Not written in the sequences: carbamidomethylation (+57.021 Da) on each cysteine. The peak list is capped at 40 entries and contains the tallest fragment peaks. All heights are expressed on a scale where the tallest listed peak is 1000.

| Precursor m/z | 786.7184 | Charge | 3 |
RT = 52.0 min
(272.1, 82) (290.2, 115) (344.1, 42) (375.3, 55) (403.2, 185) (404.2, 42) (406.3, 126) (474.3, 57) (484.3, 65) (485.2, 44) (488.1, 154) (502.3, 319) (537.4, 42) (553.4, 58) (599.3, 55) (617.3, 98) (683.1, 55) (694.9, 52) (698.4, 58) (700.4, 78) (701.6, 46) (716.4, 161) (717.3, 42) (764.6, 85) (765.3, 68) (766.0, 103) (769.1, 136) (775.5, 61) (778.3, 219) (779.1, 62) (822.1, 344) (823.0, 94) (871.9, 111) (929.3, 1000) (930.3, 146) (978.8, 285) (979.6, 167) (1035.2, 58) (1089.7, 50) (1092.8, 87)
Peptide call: SSDLVDVDYYQVYPRPQSAR 99%
PTMs: none; Intensity explained: 71%; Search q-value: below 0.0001; Protein: Peptide ABC transporter ATP-binding protein (L860_01360, A0A9X5LW88)
Peak assignments:
406.3  y(7) 2+
488.1  y(8) 2+
537.4  y(9) 2+
683.1  y(11) 2+
764.6  y(12) 2+
822.1  y(13) 2+
929.3  y(15) 2+
978.8  y(16) 2+
1035.2  y(17) 2+
290.2  b(3)
403.2  b(4)
502.3  b(5)
617.3  b(6)
716.4  b(7)
272.1  b(3)-H2O
484.3  b(5)-H2O
599.3  b(6)-H2O
698.4  b(7)-H2O
765.3  b(13)-H2O 2+
375.3  a(4)
474.3  a(5)
1092.8  y(18) 2+ or b(19) 2+
404.2  b(4) isotope
717.3  b(7) isotope

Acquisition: The sample material stems from Cutibacterium granulosum DSM 20700. Digest: trypsin. Instrument and fragmentation method: Orbitrap Fusion Lumos, CID. The fragment scans are low resolution (about ±0.5 m/z).